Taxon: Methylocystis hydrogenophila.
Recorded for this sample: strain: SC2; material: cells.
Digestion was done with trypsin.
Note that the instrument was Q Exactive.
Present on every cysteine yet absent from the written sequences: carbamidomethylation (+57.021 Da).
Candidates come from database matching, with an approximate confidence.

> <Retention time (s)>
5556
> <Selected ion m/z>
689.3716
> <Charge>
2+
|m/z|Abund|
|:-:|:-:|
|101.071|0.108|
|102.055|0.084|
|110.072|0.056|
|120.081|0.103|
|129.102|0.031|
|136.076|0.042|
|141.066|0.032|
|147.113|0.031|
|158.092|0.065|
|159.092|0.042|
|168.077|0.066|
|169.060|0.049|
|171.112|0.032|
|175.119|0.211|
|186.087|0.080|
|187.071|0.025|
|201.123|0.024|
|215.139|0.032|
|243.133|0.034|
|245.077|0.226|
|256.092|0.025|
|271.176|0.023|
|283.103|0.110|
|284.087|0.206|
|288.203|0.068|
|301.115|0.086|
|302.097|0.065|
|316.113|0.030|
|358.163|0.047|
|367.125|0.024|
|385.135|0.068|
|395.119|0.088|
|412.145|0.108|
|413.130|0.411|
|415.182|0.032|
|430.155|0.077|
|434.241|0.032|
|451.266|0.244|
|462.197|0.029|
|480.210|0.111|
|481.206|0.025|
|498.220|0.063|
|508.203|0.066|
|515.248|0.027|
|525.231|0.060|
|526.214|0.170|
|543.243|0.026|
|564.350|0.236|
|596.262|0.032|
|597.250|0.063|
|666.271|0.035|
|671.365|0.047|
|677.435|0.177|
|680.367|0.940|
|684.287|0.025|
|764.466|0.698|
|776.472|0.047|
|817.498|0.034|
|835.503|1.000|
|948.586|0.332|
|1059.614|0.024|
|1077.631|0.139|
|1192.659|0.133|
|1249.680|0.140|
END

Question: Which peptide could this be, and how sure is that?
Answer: QGDELASLIYLR - 99%

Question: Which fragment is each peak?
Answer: a1 (101.071), imm. E (102.055), imm. Y (136.076), a2 (158.092), b2-H2O (168.077), b2-NH3 (169.060), y1 (175.119), b2 (186.087), internal SL (201.123), internal EL-CO (215.139), internal EL (243.133), internal DE (245.077), y2-NH3 (271.176), b3-H2O (283.103), b3-NH3 (284.087), y2 (288.203), b3 (301.115), internal GDE (302.097), internal DEL (358.163), b4-H2O (412.145), b4-NH3 (413.130), internal GDEL (415.182), b4 (430.155), y3-NH3 (434.241), y3 (451.266), a5 (515.248), b5-H2O (525.231), b5-NH3 (526.214), b5 (543.243), y4 (564.350), b6-H2O (596.262), b6-NH3 (597.250), y5 (677.435), parent-H2O^2 (680.367), b7-NH3 (684.287), y6 (764.466), y7-H2O (817.498), y7 (835.503), y8 (948.586), y9-H2O (1059.614), y9 (1077.631), y10 (1192.659), y11 (1249.680)

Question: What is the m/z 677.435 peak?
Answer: Ion: y5. m/z: 677.435. Corresponds to the last 5 residues (LIYLR), charge 1+.

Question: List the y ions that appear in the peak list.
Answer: y1, y2, y3, y4, y5, y6, y7, y8, y9, y10 and y11.